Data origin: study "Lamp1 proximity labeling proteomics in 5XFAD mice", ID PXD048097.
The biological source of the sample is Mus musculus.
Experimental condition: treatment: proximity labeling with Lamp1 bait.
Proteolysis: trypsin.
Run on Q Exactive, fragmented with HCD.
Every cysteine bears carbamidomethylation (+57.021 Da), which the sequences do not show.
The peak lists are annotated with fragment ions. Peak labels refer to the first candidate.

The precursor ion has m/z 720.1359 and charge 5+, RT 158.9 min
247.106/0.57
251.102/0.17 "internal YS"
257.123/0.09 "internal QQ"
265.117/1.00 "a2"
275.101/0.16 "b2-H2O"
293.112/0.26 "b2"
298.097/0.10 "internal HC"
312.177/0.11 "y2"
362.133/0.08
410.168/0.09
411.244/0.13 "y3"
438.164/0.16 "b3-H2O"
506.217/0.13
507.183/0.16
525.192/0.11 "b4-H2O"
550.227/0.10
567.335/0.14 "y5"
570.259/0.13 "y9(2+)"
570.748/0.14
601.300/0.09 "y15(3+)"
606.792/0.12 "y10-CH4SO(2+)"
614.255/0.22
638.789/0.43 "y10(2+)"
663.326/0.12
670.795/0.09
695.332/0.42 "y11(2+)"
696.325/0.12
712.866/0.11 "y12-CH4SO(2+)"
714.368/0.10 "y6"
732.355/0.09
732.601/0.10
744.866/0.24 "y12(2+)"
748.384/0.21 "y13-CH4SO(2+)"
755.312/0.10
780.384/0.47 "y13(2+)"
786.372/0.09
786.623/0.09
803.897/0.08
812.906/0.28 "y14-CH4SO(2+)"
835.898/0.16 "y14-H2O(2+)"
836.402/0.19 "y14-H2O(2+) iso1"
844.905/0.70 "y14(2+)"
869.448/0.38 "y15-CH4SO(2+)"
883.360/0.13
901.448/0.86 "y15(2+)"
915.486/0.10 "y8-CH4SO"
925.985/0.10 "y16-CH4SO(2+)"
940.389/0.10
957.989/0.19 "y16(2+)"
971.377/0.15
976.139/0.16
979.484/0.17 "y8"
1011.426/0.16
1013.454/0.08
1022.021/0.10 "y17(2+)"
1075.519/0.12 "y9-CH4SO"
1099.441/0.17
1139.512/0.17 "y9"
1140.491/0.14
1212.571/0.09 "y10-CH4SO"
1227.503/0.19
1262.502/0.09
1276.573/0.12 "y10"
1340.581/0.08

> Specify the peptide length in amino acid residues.
Its length is 30 residues.

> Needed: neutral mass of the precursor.
First m/z − 1.00728, then × 5: 3595.643 Da.

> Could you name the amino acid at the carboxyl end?
It is arginine (R).

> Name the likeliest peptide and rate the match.
EYYSEADASHCIQQILEAVLHCHQM[Oxidation]GVVHR [99%]